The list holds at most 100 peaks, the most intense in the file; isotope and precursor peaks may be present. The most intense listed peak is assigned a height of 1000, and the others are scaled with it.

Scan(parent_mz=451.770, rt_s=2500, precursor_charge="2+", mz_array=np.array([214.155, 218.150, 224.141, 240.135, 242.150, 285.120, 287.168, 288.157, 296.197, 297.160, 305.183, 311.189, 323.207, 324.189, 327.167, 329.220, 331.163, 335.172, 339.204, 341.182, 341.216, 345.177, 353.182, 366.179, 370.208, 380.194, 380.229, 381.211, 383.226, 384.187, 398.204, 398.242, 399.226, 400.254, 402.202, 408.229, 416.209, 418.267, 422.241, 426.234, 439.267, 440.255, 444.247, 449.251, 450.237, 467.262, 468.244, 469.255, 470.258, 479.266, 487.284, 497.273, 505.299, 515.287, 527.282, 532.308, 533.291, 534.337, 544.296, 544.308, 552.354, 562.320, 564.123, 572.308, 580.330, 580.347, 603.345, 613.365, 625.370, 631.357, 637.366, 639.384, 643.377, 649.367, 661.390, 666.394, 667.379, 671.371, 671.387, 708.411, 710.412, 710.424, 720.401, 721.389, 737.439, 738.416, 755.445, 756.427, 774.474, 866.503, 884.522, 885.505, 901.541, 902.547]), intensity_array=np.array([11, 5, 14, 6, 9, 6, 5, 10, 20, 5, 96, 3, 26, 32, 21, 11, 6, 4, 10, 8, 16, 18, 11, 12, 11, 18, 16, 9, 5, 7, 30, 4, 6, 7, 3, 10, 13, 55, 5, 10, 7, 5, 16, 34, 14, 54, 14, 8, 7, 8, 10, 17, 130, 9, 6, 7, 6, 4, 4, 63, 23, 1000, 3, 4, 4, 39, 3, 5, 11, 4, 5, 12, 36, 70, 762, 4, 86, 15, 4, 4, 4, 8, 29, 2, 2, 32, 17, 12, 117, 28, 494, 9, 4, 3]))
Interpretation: QLVGSLSAK (prob. 99%)
Modifications: none | Calculated mass: 901.5233 Da | Bond coverage: 8 of 8 | Precursor neutral mass: 901.525 Da | Order not fixed by the main ion series: none
Fragment assignments: 214.155 (a2), 218.150 (y2), 224.141 (b2-H2O), 242.150 (b2), 287.168 (y3-H2O), 288.157 (y3-NH3), 305.183 (y3), 323.207 (b3-H2O), 324.189 (b3-NH3), 341.216 (b3), 345.177 (int. GSLS), 380.229 (b4-H2O), 381.211 (b4-NH3), 398.242 (b4), 400.254 (y4-H2O), 418.267 (y4), 467.262 (b5-H2O), 468.244 (b5-NH3), 487.284 (y5-H2O), 505.299 (y5), 544.308 (y6-H2O), 562.320 (y6), 580.347 (b6-H2O), 643.377 (y7-H2O), 661.390 (y7), 667.379 (b7-H2O), 738.416 (b8-H2O), 756.427 (b8), 774.474 (y8)

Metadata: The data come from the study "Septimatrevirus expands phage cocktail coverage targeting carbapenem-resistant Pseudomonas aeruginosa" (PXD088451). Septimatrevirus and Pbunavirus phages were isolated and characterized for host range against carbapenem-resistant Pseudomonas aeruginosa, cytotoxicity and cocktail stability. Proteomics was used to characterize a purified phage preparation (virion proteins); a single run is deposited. Proteolysis was carried out with trypsin. These spectra were measured on timsTOF HT.